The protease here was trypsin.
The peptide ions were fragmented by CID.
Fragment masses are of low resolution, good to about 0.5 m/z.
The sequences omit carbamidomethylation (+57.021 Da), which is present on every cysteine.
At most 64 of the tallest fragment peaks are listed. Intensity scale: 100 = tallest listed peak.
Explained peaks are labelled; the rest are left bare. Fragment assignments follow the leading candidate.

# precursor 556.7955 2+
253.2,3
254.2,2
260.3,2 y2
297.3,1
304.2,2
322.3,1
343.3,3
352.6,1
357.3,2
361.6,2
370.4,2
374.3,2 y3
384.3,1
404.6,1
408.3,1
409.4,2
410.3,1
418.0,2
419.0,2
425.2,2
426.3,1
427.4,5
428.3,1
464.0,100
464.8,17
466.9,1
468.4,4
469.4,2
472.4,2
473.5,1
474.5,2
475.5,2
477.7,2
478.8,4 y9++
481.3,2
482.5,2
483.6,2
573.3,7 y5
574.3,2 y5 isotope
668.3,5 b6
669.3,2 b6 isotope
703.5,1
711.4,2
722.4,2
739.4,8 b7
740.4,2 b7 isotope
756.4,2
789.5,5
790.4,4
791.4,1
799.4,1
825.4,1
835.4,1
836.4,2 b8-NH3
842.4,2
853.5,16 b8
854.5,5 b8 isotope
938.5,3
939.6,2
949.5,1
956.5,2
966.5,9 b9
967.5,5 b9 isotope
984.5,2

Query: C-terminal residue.
Lysine, i.e. K.

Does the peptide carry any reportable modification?
No.

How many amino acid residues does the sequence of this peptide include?
10 residues in total.

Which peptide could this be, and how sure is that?
1. RPNGDQANLK (prob. 0.99)

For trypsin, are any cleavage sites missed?
No, none.